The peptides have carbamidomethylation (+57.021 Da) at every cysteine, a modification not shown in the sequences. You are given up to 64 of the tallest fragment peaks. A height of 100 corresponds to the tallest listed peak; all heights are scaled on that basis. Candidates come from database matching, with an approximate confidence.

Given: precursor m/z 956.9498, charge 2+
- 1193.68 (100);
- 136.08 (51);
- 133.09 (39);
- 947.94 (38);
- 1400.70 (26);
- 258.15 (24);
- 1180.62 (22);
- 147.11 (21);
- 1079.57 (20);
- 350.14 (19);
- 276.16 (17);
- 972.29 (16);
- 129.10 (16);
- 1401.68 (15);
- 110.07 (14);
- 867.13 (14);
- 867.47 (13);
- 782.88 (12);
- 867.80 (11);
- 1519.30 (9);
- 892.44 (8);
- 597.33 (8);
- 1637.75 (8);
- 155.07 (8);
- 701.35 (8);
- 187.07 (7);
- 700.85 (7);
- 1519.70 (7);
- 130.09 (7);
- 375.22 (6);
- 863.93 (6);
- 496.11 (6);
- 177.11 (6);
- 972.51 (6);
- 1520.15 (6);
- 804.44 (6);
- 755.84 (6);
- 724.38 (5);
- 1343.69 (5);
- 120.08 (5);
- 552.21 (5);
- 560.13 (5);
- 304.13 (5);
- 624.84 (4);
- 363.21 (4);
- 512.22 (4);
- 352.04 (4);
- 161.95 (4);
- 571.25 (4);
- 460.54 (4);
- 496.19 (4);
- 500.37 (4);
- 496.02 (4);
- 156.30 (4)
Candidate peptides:
  EGYYGYTGAFRCLVEK, confident, 99%
PTMs: only the fixed ones; Calculated mass: 1911.8825 Da; Precursor mass error: +1.3 ppm; Bonds covered: 10 of 15; Protein: Serotransferrin (TF, P02787); Position in protein: 531-546; Precursor neutral mass: 1911.885 Da; Residues the ladder does not order: E1-G2, G8-F10, R11-L13
Assigned peaks: 120.08 [Imm-F], 129.10 [y1-H2O], 130.09 [y1-NH3], 136.08 [Imm-Y], 147.11 [y1], 187.07 [b2], 258.15 [y2-H2O], 276.16 [y2], 350.14 [b3], 375.22 [y3], 552.21 [b5-H2O], 700.85 [y12^2+], 701.35 [y12^2+ 13C], 804.44 [y6], 863.93 [y14^2+], 947.94 [p-H2O^2+], 1079.57 [y9], 1180.62 [y10], 1343.69 [y11], 1400.70 [y12], 1637.75 [b14]

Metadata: The sample derives from Homo sapiens. The sample: method: Q Exactive, LC-MS/MS. Proteins were cut into peptides with trypsin. Which fragmentation method? HCD.